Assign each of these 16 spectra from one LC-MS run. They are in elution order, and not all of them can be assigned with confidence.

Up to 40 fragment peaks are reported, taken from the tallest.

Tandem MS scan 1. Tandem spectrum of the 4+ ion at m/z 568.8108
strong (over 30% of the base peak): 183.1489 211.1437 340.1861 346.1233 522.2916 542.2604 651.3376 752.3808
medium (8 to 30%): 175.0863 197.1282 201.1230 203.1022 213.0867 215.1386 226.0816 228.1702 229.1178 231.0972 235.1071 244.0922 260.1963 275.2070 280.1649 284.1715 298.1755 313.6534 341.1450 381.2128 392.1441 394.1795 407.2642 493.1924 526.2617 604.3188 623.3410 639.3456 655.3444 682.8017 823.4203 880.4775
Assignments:
211.14  b2-NH3
228.17  b2
244.09  internal DGA
260.20  y2
340.19  internal PLE
341.15  internal PDGA
346.12  internal TED
392.14  internal EDF
407.26  y3
493.19  internal TEDF
522.29  y4
542.26  internal PLEW[Oxidation]
651.34  y5
655.34  internal PLEW[Oxidation]I
752.38  y6
Ranking:
- KVPLEW[Oxidation]IKPDGAGLTEDFIK (prob. 30%)
- KVPLEWIKP[Oxidation]DGAGLTEDFIK (prob. 5%)
- none of these (prob. 65%)
Too few site-determining ions to place the modification firmly.
Neutral mass: 2271.214 Da

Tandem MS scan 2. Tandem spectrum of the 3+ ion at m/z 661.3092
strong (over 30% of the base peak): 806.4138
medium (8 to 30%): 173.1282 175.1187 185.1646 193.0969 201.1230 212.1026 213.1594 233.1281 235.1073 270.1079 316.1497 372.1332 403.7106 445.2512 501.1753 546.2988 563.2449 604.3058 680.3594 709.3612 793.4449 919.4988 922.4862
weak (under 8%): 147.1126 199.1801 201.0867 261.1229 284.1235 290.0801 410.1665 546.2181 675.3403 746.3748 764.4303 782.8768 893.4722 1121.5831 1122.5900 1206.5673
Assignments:
175.12  y1
212.10  internal PN
233.13  internal PY-CO
261.12  internal PY
284.12  b3-H2O
290.08  internal C[Carbamidomethyl]E
372.13  internal PNC[Carbamidomethyl]
403.71  y7++
445.25  y4
501.18  internal PNC[Carbamidomethyl]E
546.22  b5-NH3
546.30  y5
563.24  b5
709.36  y6
806.41  y7
919.50  y8
Ranking:
- N[Deamidated]SVNFPNC[Carbamidomethyl]ELPYTGNVR (prob. 75%)
- NSVN[Deamidated]FPNC[Carbamidomethyl]ELPYTGNVR (prob. 10%)
- none of these (prob. 15%)
Too few site-determining ions to place the modification firmly.
Species: Acetivibrio thermocellus; Neutral mass: 1980.906 Da

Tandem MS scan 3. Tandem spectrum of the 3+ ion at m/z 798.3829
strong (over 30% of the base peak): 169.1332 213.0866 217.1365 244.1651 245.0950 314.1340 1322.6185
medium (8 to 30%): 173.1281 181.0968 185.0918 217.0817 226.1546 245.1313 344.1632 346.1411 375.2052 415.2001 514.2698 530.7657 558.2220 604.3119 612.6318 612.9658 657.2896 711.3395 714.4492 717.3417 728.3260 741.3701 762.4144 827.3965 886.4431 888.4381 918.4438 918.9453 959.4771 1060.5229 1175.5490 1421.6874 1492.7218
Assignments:
185.09  internal PN[Deamidated]-CO
213.09  internal PN[Deamidated]
217.08  internal N[Deamidated]T
217.14  a2
226.15  y2-H2O
244.17  y2
245.10  internal PM[Oxidation]
245.13  b2
314.13  internal PN[Deamidated]T
344.16  internal PM[Oxidation]V
346.14  internal TPM[Oxidation]
375.21  y3
415.20  internal PM[Oxidation]VA
514.27  internal PM[Oxidation]VAV
530.77  y9++
558.22  internal PN[Deamidated]TPM[Oxidation]
604.31  y5
657.29  internal PN[Deamidated]TPM[Oxidation]V
741.37  y6
886.44  y16-CH4SO++
888.44  y7
918.44  y16++
918.95  y16++ iso1
959.48  y8
1060.52  y9
1175.55  y10
1322.62  y11
1421.69  y12
1492.72  y13
Ranking:
- LMPN[Deamidated]TPM[Oxidation]VAVFDTAFHQTMPK (prob. 80%)
- LMPNTPM[Oxidation]VAVFDTAFHQTMPK as its M+1 isotope (prob. 10%)
A deamidated peptide is hard to tell from a heavier isotope of the unmodified one.
Species: Thermoclostridium stercorarium; Neutral mass: 2392.127 Da

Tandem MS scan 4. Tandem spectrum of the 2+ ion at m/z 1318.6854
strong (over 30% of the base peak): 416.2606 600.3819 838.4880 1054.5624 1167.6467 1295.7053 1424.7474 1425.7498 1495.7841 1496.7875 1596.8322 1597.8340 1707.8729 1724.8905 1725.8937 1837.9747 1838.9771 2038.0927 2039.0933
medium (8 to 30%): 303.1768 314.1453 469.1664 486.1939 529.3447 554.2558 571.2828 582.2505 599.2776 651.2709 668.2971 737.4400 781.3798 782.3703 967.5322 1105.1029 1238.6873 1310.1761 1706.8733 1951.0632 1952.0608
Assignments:
303.18  y2
314.15  b3
416.26  y3
469.17  b5-NH3
486.19  b5
529.34  y4
571.28  a6
582.25  b6-NH3
599.28  b6
600.38  y5
668.30  b7-H2O
737.44  y6
781.38  b8-H2O
782.37  b8-NH3
838.49  y7
967.53  y8
1054.56  y9
1167.65  y10
1238.69  y11
1295.71  y12
1310.18  p-NH3++
1424.75  y13
1425.75  y13 iso1
1495.78  y14
1496.79  y14 iso1
1596.83  y15
1597.83  y15 iso1
1706.87  y16-H2O
1707.87  y16-NH3
1724.89  y16
1725.89  y16 iso1
1837.97  y17
1838.98  y17 iso1
1951.06  y18
1952.06  y18 iso1
2038.09  y19
2039.09  y19 iso1
Ranking:
- NAQDGISLIQTAEGALSETHAILQR (prob. 75%)
- none of these (prob. 25%)
Neutral mass: 2635.356 Da

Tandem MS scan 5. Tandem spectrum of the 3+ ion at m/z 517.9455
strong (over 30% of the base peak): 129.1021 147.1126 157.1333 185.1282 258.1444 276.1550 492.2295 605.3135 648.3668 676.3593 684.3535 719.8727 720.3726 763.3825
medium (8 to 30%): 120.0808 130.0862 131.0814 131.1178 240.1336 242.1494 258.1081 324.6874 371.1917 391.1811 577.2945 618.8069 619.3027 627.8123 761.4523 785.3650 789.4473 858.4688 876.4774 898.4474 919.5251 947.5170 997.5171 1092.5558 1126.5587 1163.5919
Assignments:
129.10  y1-H2O
130.09  y1-NH3
147.11  y1
157.13  a2
185.13  b2
242.15  internal IQ
258.14  y2-H2O
276.16  y2
391.18  y3
492.23  y4
577.29  b5
605.31  y5
618.81  y11-H2O++
619.30  y11-NH3++
627.81  y11++
648.37  a6
676.36  b6
684.35  y12++
719.87  y13++
720.37  y13++ iso1
761.45  a7
763.38  y7
789.45  b7
858.47  b8-H2O
876.48  b8
919.53  a9
947.52  b9
1126.56  y10
Ranking:
- LAIQEVISALTDEK, carrying a sodium ion in place of a proton (+21.982 Da) at an undetermined site (prob. 90%)
Species: Acetivibrio thermocellus; Neutral mass: 1550.815 Da

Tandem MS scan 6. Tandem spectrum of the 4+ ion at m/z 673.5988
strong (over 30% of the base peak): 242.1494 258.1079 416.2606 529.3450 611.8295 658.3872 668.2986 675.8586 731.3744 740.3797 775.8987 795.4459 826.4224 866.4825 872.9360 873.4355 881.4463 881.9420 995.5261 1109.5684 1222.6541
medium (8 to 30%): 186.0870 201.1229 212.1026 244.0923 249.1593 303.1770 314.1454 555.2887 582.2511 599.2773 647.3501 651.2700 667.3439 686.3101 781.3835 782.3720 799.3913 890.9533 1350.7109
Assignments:
186.09  b2
201.12  internal IS
242.15  internal IQ
244.09  internal QD
258.11  internal AEG
303.18  y2
314.15  b3
416.26  y3
529.35  y4
555.29  y9++
582.25  b6-NH3
599.28  b6
611.83  y10++
647.35  y11++
667.34  y12-NH3++
668.30  b7-H2O
675.86  y12++
686.31  b7
731.37  y13-H2O++
740.38  y13++
775.90  y14++
781.38  b8-H2O
782.37  b8-NH3
799.39  b8
826.42  y15++
881.45  y16-H2O++
881.94  y16-NH3++
1109.57  y9
1222.65  y10
1350.71  y12
Ranking:
- NAQDGISLIQTAEGALDEAH[Carbamidomethyl]AILQR (prob. 55%)
- NAQDGISLIQTAEGALD[Carbamidomethyl]EAHAILQR (prob. 10%)
- NAQDGISLIQTAEGALDE[Carbamidomethyl]AHAILQR (prob. 10%)
- none of these (prob. 25%)
Too few site-determining ions to place the modification firmly.
Neutral mass: 2690.366 Da

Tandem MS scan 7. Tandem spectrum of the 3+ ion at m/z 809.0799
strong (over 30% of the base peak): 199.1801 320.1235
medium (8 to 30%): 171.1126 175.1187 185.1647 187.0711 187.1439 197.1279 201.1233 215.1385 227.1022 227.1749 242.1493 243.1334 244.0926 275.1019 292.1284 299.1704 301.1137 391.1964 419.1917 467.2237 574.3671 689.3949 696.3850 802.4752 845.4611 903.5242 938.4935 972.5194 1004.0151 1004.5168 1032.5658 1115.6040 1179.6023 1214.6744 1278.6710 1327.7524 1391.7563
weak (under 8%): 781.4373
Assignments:
175.12  y1
242.15  internal AGI
244.09  internal GEG
292.13  a3
299.17  internal GAGI
320.12  b3
391.20  a4
419.19  b4
574.37  y5
689.39  y6
802.48  y7
903.52  y8
1032.57  y9
Ranking:
- DGFVMGEGAGIIIMETLDSALKR as its M+2 isotope (prob. 90%)
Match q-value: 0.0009; Species: Tepidanaerobacter acetatoxydans; Neutral mass: 2424.218 Da (M+2 peak)

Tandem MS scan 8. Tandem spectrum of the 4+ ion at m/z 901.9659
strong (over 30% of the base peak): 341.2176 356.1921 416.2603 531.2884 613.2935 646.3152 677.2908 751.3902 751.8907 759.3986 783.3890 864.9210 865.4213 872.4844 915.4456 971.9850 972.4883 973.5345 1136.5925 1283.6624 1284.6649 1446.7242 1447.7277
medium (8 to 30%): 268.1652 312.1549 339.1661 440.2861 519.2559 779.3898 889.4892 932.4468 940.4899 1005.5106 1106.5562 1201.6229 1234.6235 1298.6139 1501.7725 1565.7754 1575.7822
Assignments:
268.17  internal PAV
341.22  b3
440.29  b4
613.29  y5-CH4SO
677.29  y5
751.39  y14-CH4SO++
751.89  y14-CH4SO++ iso1
783.39  y14++
864.92  y15++
865.42  y15++ iso1
915.45  y16++
932.45  y8
971.99  y17++
972.49  y17++ iso1
1005.51  b9
1106.56  y10-CH4SO
1234.62  y11-CH4SO
1298.61  y11
1501.77  y14-CH4SO
1565.78  y14
Ranking:
- VQLVMFAESLGGVESLITYPAVQTHAAIPEEM[Oxidation]R as its M+2 isotope (prob. 85%)
- none of these (prob. 15%)
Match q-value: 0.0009; Species: Acetivibrio thermocellus; Neutral mass: 3603.834 Da (M+2 peak)

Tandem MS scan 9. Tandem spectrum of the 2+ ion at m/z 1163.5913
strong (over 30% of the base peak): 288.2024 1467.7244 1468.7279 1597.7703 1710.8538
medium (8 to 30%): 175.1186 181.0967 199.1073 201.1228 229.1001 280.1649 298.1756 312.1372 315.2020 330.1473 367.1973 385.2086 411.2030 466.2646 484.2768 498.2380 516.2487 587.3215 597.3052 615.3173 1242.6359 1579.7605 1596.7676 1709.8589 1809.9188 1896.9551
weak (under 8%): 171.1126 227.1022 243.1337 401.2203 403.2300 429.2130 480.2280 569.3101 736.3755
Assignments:
171.11  internal PT-CO
175.12  y1
181.10  internal PT-H2O
199.11  internal PT
201.12  internal TV
227.10  internal EP
229.10  b2
243.13  internal IE
280.16  internal PTV-H2O
288.20  y2
298.18  internal PTV
312.14  b3-H2O
330.15  b3
385.21  internal PTVS
401.22  a4
403.23  y3
411.20  b4-H2O
429.21  b4
484.28  internal PTVSV
498.24  b5-H2O
516.25  b5
587.32  a6
597.31  b6-H2O
615.32  b6
736.38  y5
1467.72  y12
1468.73  y12 iso1
1596.77  y13
1597.77  y13 iso1
1709.86  y14
1710.85  y14 iso1
Ranking:
- MPTVSVIEPEGTYLAWFDIR as its M+2 isotope (prob. 99%)
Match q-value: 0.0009; Species: Coprothermobacter proteolyticus; Neutral mass: 2325.168 Da (M+2 peak)

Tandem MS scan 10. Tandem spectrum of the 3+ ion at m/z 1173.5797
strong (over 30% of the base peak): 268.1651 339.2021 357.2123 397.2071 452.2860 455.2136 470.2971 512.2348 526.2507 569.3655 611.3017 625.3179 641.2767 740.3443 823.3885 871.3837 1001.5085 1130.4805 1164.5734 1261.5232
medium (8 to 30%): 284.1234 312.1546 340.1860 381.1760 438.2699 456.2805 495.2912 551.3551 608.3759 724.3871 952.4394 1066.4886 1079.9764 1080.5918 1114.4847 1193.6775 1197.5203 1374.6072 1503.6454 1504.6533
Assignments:
284.12  internal GPE
312.15  internal PDV
339.20  b4-H2O
340.19  internal PEL
357.21  b4
381.18  internal PAPD
397.21  y3
452.29  b5-H2O
455.21  internal PELD
470.30  b5
526.25  y4
551.36  b6-H2O
569.37  b6
608.38  b7-H2O
641.28  y5
740.34  y6
871.38  y7
1080.59  b11
1193.68  b12
Ranking:
- AIATIVGPELDIPAPDVGTNAEIMAWMVDEYSK as its M+2 isotope (prob. 50%)
- AIATIVGPELDIPAPDVGTN[Deamidated]AEIMAWMVDEYSK as its M+1 isotope (prob. 35%)
A deamidated peptide is hard to tell from a heavier isotope of the unmodified one.
Species: Coprothermobacter proteolyticus; Neutral mass: 3517.717 Da (M+2 peak)

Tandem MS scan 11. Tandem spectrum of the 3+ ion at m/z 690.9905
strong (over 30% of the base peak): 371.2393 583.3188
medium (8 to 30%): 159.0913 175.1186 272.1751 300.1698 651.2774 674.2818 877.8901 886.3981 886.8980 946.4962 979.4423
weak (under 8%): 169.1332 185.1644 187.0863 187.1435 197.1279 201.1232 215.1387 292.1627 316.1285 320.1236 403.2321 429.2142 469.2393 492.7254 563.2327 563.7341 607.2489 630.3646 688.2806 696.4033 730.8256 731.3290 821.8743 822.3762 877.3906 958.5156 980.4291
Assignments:
159.09  Imm-W
169.13  internal PV-CO
175.12  y1
197.13  internal PV
272.18  a2
292.16  y5++
300.17  b2
316.13  internal WE
371.24  y3
429.21  b3
469.24  y4-NH3
583.32  y5
607.25  y10-NH3++
651.28  y11++
696.40  y6
821.87  y14++
822.38  y14++ iso1
877.39  y15-H2O++
877.89  y15-NH3++
886.40  y15++
886.90  y15++ iso1
946.50  y8
979.44  y16++
Ranking:
- IWELIDAMDSYIPDPVR plus a calcium ion in place of two protons (+37.947 Da), site not determined (prob. 90%)
Species: Coprothermobacter proteolyticus; Neutral mass: 2069.950 Da

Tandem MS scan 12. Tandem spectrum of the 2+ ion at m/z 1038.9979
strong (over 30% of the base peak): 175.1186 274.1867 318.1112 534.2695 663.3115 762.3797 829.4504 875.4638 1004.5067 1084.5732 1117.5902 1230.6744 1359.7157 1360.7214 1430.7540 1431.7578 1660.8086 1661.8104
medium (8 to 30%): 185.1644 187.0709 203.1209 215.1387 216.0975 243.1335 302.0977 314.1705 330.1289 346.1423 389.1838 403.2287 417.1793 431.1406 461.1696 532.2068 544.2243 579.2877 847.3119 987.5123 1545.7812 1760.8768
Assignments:
175.12  y1
187.07  b2
215.14  internal EL-CO
243.13  internal EL
274.19  y2
302.10  internal DDA
314.17  internal AEL
318.11  b3
330.13  internal VDD
346.14  internal DMV
389.18  a4
403.23  y3
417.18  b4
431.14  internal DDAE
461.17  internal DMVD
532.21  b5
534.27  y4
663.31  y5
762.38  y6
847.31  b8
875.46  y7
1004.51  y8
1117.59  y9
1230.67  y10
1359.72  y11
1360.72  y11 iso1
1430.75  y12
1431.76  y12 iso1
1545.78  y13
1660.81  y14
1661.81  y14 iso1
Ranking:
- ADMVDDAELIELVEMEVR (prob. 75%)
- none of these (prob. 25%)
Neutral mass: 2075.981 Da

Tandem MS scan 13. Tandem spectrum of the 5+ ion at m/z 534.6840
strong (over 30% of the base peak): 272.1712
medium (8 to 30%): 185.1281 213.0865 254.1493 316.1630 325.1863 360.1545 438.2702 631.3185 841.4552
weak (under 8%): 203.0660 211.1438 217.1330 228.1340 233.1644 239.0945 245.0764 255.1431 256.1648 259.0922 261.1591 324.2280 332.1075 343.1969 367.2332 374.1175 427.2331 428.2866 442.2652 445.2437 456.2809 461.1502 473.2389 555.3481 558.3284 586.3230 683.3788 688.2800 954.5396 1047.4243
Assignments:
185.13  b2
203.07  internal SD
211.14  internal LP
213.09  internal PD
228.13  internal LN
233.16  internal FI-CO
245.08  internal DE
255.14  y2-NH3
256.16  b3
259.09  internal EE
261.16  internal FI
272.17  y2
316.16  y5++
324.23  internal ILP
325.19  b4-H2O
332.11  internal SDE
343.20  b4
360.15  internal PDF
374.12  internal DEE
428.29  a5
438.27  b5-H2O
456.28  b5
461.15  internal SDEE
473.24  internal PDFI
555.35  b6
586.32  internal PDFIL
631.32  y5
683.38  internal PDFILP
841.46  y7
954.54  y8
Ranking:
- AIASLVSDEELNPDFILPLPFDPR as its M+1 isotope (prob. 90%)
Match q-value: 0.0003; Species: Acetivibrio thermocellus; Neutral mass: 2668.384 Da (M+1 peak)

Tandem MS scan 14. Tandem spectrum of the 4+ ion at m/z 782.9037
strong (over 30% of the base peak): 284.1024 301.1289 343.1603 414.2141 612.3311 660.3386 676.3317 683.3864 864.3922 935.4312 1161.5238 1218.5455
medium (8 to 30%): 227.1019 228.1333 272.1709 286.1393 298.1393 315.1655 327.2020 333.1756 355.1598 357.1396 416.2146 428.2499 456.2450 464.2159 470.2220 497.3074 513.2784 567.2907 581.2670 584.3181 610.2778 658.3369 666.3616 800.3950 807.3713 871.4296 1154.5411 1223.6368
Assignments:
227.10  internal PE
228.13  internal NL
284.10  b2-NH3
286.14  internal LGD
298.14  internal PEA
301.13  b2
315.17  y3-H2O
327.20  internal NLV
333.18  y3
343.16  internal GLGD
355.16  internal GPEA
414.21  b3
464.22  y4
513.28  b4
567.29  b5-NH3
581.27  y11++
584.32  b5
660.34  y6
666.36  b6-NH3
683.39  b6
800.40  y8-CH4SO
807.37  y7
864.39  y8
871.43  y9-CH4SO
935.43  y9
1154.54  y12-CH4SO
1161.52  y11
1218.55  y12
1223.64  b12-H2O
Ranking:
- WNLVAVITDGTAVLGLGDIGPEAGM[Oxidation]PVMEGK as its M+2 isotope (prob. 80%)
- WNLVAVITDGTAVLGLGDIGPEAGMPVM[Oxidation]EGK as its M+2 isotope (prob. 5%)
- none of these (prob. 15%)
Too few site-determining ions to place the modification firmly.
Species: Acetivibrio thermocellus; Neutral mass: 3127.586 Da (M+2 peak)

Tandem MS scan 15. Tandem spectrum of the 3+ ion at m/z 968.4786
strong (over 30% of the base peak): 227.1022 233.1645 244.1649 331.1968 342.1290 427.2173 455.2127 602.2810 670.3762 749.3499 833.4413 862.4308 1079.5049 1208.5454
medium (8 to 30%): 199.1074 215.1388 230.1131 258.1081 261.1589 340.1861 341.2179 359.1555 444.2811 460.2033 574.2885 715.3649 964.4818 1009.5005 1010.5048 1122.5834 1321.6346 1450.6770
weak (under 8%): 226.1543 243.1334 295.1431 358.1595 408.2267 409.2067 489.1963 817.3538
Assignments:
199.11  internal PE-CO
215.14  internal IT
226.15  y2-H2O
227.10  internal PE
230.11  internal TQ
233.16  a2
243.13  internal EL
244.16  y2
258.11  internal QE
261.16  b2
295.14  internal FF
331.20  y3
340.19  internal LPE
342.13  internal PED
358.16  internal EDI
359.16  internal TQE
408.23  internal IFF
427.22  internal PELS
444.28  y4
455.21  internal LPED
460.20  internal TTQE
574.29  a5
602.28  b5
670.38  y6
715.36  b6
749.35  internal PEDIFF
833.44  y7
862.43  b7
964.48  y8
1009.50  b8
1010.50  b8 iso1
1079.50  y9
1122.58  b9
1208.55  y10
1321.63  y11
1450.68  y12
Ranking:
- FLPEDIFFITTQELEDMYPELSPK as its M+1 isotope (prob. 99%)
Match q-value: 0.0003; Species: Acetivibrio thermocellus; Neutral mass: 2902.414 Da (M+1 peak)

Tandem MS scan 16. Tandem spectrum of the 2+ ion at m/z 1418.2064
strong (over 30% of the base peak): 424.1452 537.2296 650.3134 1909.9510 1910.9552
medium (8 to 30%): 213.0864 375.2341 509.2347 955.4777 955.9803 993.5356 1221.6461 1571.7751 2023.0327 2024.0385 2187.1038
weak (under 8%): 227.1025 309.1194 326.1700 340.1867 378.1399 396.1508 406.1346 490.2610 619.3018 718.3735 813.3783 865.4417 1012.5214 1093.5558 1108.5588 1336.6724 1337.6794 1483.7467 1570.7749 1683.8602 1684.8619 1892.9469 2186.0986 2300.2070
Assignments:
213.09  internal PD
227.10  internal PE
309.12  b4
326.17  internal PDL
340.19  internal LPE
375.23  y3
396.15  a5
406.13  b5-H2O
424.15  b5
490.26  y4
509.23  a6
537.23  b6
619.30  y5
650.31  b7
718.37  y6
813.38  b8
865.44  y7
955.48  y16++
955.98  y16++ iso1
993.54  y8
1093.56  y18++
1108.56  y9
1221.65  y10
1336.67  y11
1337.68  y11 iso1
1483.75  y12
1570.77  y13
1571.78  y13 iso1
1683.86  y14
1684.86  y14 iso1
1909.95  y16
1910.96  y16 iso1
2023.03  y17
2024.04  y17 iso1
2186.10  y18
2187.10  y18 iso1
Ranking:
- GN[Ammonia-loss]GPDLIYLPELSFDIDKFVEDVTR (prob. 70%)
- none of these (prob. 30%)
Neutral mass: 2834.398 Da

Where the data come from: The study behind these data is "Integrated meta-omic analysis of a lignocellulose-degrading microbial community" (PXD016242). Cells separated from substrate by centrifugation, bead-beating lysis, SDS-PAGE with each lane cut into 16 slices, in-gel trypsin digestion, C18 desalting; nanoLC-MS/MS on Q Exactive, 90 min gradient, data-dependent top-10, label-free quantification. The sample: organism: SEM1b microbial consortium (Ruminiclostridium thermocellum, Coprothermobacter proteolyticus, Methanothermobacter thermautotrophicus and others); material: cells from culture; medium: spruce cellulose medium; time: 18 h. Digested with trypsin. Instrument: Q Exactive; fragmentation: HCD.